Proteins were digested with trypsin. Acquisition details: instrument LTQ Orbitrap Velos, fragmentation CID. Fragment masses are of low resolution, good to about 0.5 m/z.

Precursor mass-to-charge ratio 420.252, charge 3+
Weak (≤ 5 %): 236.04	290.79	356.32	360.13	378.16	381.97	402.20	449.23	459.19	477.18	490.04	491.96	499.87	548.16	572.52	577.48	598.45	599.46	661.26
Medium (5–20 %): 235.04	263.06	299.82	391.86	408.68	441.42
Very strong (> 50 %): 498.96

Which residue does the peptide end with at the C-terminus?
The residue is lysine (K).

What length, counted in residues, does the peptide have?
It has 11 residues.

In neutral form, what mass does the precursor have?
The calculation (m/z − 1.00728) × 3 returns 1257.734 Da.

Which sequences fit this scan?
DFDVAIPIIKK - secure

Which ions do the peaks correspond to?
235.04 = a2, 263.06 = b2, 299.82 = y5(2+), 356.32 = y6(2+), 360.13 = b3-18, 378.16 = b3, 391.86 = y7(2+), 441.42 = y8(2+), 477.18 = b4, 498.96 = y9(2+), 548.16 = b5, 598.45 = y5, 599.46 = y5 isotope, 661.26 = b6

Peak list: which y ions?
y5, y6, y7, y8 and y9.

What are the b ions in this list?
b2, b3, b4, b5 and b6.